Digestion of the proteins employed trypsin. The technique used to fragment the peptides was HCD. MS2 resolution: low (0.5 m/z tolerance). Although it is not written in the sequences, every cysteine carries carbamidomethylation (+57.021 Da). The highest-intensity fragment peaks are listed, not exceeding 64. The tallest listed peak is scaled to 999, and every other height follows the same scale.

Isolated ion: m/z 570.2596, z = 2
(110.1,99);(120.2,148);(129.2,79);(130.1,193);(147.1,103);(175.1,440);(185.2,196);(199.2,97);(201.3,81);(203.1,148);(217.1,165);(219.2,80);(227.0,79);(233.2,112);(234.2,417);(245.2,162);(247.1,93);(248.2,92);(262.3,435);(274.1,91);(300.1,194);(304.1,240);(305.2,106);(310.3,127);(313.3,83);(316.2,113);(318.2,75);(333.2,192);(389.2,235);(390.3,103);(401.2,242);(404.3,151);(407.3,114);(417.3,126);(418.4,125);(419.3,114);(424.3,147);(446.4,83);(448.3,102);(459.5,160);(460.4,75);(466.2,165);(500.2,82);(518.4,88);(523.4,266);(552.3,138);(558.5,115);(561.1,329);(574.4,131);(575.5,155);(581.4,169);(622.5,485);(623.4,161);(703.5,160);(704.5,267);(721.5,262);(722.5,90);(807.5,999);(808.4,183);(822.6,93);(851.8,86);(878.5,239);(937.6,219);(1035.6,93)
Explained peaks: 120.2: F immonium; 175.1: y1; 234.2: a2; 245.2: b2-NH3; 262.3: b2; 316.2: b3-NH3; 333.2: b3; 404.3: y6^2+; 448.3: y3-H2O; 466.2: y3; 561.1: precursor-H2O^2+; 581.4: y4; 807.5: y6; 808.4: y6 13C; 878.5: y7
Hits: {"NFAPEDYQR": "high"}
Modified residues: none
Precursor mass error: +0.3 ppm
Matched intensity: 38%
Backbone bonds with an ion: 5 of 8
From protein: NAD(P)-binding domain-containing protein (DR_0011, Q9RYD9)
Taxon: Deinococcus radiodurans
Residues whose order the peaks leave open: N1-F2, P4-E5, Y7-Q8